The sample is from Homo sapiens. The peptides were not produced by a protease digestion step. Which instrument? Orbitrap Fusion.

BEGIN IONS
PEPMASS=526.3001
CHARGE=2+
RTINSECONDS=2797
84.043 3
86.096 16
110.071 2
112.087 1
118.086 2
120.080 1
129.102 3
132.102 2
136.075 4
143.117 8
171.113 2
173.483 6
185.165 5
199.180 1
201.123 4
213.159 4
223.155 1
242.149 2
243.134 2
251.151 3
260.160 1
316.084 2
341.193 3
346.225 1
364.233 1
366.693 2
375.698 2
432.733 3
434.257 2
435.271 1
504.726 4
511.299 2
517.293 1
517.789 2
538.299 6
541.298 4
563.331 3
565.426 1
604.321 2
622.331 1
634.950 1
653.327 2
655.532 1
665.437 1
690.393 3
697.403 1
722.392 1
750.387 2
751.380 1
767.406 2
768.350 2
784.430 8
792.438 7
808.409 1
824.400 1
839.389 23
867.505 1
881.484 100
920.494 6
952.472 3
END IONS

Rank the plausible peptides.
* GLPSRPPSQL [99%]

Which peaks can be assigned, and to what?
y8 = 881.484; immonium L/I = 86.096; a2 = 143.117; y7 = 784.430; b8 = 792.438; b9 = 920.494; y5 = 541.298; immonium Q-NH3 = 84.043; PSR internal = 341.193; y8-NH3^2 = 432.733; y2-NH3 = 243.134; y1 = 132.102; b2 = 171.113; precursor-NH3^2 = 517.789; y7-NH3 = 767.406; b5 = 511.299; y2-H2O = 242.149; y2 = 260.160; PSRPPS internal = 622.331; immonium R-NH3 = 112.087; precursor-H2O^2 = 517.293; y6 = 697.403
Looks chimeric with: VLADDYRTV (2+, m/z 526.28): y1 = 118.086; b2 = 213.159; y4 = 538.299; y5 = 653.327; y6 = 768.350; y7 = 839.389; y8 = 952.472